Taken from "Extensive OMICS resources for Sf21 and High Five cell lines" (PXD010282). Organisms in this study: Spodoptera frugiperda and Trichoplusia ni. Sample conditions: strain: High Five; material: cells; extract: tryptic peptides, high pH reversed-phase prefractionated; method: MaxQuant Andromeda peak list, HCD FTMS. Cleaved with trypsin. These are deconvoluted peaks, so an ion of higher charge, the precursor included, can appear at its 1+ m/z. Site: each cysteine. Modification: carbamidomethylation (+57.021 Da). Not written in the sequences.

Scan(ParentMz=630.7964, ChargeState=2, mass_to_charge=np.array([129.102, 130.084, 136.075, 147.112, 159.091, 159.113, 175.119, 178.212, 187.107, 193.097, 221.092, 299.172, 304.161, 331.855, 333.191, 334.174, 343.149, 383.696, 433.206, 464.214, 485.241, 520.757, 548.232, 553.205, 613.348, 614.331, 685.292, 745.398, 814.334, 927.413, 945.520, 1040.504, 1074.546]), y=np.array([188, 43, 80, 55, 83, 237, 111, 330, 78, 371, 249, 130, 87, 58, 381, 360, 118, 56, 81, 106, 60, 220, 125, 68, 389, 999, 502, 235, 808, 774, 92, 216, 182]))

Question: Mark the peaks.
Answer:
175.12: y_1 +R
304.16: y_2 +E
433.21: y_3 +E
548.23: y_4 +D
685.29: y_5 +H
343.15: y_5++
814.33: y_6 +E
927.41: y_7 +L
464.21: y_7++
1040.50: y_8 +L
520.76: y_8++
221.09: b_2 +GY
334.17: b_3 +L
193.10: a_2
136.08: imm(Y)

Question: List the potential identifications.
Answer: GYLLEHDEER (0.99)

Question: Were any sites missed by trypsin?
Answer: Missed sites: 0.

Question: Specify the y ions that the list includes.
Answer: y1, y2, y3, y4, y5, y6, y7 and y8.

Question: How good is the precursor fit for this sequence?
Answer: With a calculated m/z of 630.7964, the error comes to 0.0 ppm.